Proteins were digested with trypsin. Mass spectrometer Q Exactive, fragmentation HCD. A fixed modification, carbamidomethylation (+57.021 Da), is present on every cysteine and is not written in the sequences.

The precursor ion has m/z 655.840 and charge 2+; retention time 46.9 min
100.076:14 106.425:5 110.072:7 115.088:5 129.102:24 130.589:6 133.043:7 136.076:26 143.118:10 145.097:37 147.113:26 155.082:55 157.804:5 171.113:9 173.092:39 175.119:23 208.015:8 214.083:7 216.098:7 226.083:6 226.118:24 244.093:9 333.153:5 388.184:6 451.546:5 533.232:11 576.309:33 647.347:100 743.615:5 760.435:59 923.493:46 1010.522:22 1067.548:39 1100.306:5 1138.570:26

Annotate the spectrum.
y1+ +R 175.119 | y5+ 576.309 | y6+ +A 647.347 | y7+ +I 760.435 | y8+ +Y 923.493 | y9+ +S 1010.522 | y10+ +G 1067.548 | b2+ +AT 173.092 | b5+ +AGS 388.184 | b2-H2O+ 155.082 | b3-H2O+ 226.118 | b6-H2O+ 533.232 | a2+ 145.097 | internal SQ 216.098 | imm(Y) 136.076

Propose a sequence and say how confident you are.
1. ATAGSYIASQSVR, 99%

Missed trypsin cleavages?
Count: 0.